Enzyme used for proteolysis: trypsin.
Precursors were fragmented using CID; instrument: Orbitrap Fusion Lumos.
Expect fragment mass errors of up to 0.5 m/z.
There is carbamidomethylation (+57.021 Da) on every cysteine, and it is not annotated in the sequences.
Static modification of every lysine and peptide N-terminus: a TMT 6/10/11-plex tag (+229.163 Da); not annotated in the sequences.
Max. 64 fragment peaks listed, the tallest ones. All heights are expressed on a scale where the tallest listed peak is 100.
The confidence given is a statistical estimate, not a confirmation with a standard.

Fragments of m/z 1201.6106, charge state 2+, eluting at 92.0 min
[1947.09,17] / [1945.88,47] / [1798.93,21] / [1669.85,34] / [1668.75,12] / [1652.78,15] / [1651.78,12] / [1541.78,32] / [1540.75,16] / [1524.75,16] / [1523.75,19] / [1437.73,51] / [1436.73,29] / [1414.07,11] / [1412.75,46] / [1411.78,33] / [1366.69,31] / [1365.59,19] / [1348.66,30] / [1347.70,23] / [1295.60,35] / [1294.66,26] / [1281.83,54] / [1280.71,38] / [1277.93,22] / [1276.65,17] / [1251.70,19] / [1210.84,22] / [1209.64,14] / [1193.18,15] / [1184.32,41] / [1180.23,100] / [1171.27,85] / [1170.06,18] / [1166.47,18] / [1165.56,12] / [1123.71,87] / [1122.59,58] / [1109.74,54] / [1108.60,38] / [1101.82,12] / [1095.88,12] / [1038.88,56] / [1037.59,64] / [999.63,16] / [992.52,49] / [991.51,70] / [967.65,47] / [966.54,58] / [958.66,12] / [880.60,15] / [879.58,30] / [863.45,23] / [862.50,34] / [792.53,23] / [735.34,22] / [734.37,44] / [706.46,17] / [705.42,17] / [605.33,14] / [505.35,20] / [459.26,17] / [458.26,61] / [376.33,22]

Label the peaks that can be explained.
y1 376.33
y2 505.35
y4 705.42
y5 792.53
y6 879.58
y7 966.54
y8 1037.59
y9 1108.60
y10 1209.64
y11 1280.71
y12 1411.78
y13 1540.75
y14 1668.75
b2 458.26
b3 605.33
b4 734.37
b5 862.50
b6 991.51
b7 1122.59
b9 1294.66
b10 1365.59
b11 1436.73
b12 1523.75
y14-17 1651.78
b9-18 1276.65
b10-18 1347.70
b10-17 1348.66
a8 1165.56
b2 M+1 459.26
b4 M+1 735.34
b5 M+1 863.45
y6 M+1 880.60
b6 M+1 992.52
b12 M+1 1524.75
y14-17 M+1 1652.78

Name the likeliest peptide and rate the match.
LDFEQEMATAASSSSLEK 99%

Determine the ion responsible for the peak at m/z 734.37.
The ion b4 accounts for m/z 734.37: the first 4 residues (LDFE), charge 1+.

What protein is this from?
Actin, cytoplasmic 2 (ACTG1, P63261), residues 221 to 238; number of other genes with the same peptide: 2.